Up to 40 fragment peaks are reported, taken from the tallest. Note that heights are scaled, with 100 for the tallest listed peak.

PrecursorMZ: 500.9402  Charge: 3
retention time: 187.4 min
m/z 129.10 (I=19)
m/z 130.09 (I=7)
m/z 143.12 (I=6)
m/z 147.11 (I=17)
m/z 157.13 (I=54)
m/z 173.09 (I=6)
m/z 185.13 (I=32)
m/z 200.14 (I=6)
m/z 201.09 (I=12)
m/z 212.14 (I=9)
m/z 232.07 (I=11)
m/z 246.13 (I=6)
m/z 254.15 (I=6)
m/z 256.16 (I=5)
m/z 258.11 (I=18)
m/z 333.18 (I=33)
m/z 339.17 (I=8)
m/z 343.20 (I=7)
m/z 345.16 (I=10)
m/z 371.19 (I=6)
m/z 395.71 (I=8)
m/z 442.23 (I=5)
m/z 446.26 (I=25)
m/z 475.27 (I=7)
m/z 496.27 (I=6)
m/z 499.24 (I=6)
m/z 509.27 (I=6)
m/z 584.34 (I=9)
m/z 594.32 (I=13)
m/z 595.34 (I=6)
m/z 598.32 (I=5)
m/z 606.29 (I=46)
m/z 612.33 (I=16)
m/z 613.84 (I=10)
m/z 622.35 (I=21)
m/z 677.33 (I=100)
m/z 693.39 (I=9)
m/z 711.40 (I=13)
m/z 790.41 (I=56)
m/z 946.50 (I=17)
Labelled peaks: 147.11 (y1), 333.18 (y3), 446.26 (y4), 606.29 (y5), 677.33 (y6), 339.17 (y6(2+)), 790.41 (y7), 395.71 (y7(2+)), 946.50 (y9), 185.13 (b2), 256.16 (b3), 442.23 (b5), 612.33 (b7), 711.40 (b8), 129.10 (y1-18), 130.09 (y1-17), 594.32 (b7-18), 693.39 (b8-18), 157.13 (a2), 584.34 (a7), 173.09 (int. AE-28), 201.09 (int. AE), 232.07 (int. AC[Carbamidomethyl]), 258.11 (int. AEG), 345.16 (int. IAC[Carbamidomethyl]), 371.19 (int. LAEG)
Call: ALAEGLGVIAC[Carbamidomethyl]IGEK 99%
Molecular formula: C65H113N17O21S | Precursor mass error: -2.0 ppm | Intensity explained: 84% | Precursor neutral mass: 1499.799 Da

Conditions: The sample analysed here came from Homo sapiens. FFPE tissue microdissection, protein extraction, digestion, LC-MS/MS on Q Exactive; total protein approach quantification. Sample details: material: colorectal tissue, microdissected cells (FFPE); clinical group: normal mucosa. Note that fragmentation was by HCD.